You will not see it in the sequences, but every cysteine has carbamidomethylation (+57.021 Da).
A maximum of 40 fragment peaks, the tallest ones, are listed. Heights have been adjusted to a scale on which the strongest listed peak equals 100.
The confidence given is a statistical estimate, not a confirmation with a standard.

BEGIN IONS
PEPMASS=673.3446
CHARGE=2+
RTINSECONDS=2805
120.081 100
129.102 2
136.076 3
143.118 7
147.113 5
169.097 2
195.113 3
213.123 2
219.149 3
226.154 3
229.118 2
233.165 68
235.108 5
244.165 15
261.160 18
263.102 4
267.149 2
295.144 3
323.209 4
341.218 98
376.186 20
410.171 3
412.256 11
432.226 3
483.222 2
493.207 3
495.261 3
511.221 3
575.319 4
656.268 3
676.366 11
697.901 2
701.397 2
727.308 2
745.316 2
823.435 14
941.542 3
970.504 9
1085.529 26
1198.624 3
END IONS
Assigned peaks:
147.11 → y1
244.17 → y2
341.22 → y3
412.26 → y4
575.32 → y5
676.37 → y6
823.44 → y7
970.50 → y8
1085.53 → y9
1198.62 → y10
261.16 → b2
376.19 → b3
129.10 → y1-H2O
226.15 → y2-H2O
323.21 → y3-H2O
233.17 → a2
169.10 → internal AP
195.11 → internal PP
229.12 → internal LD
235.11 → internal YA
263.10 → internal DF
267.15 → internal FF-CO
295.14 → internal FF
410.17 → internal DFF
483.22 → internal FTYA
511.22 → internal DFFT
120.08 → Imm-F
136.08 → Imm-Y
Hits:
  FLDFFTYAPPK, very strong, 99%
PTMs: none; Formula: C69H92N12O16; Error: -0.6 ppm; Intensity explained: 93%; Measured neutral mass: 1344.675 Da; Order taken from the database: none

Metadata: This one is from Homo sapiens. Conditions of this sample: run type: fraction series; strain: MHCC97H; material: cells; health: hepatocellular carcinoma; method: Q Exactive, data-dependent LC-MS/MS; fraction: fraction 20. Precursors were fragmented using HCD.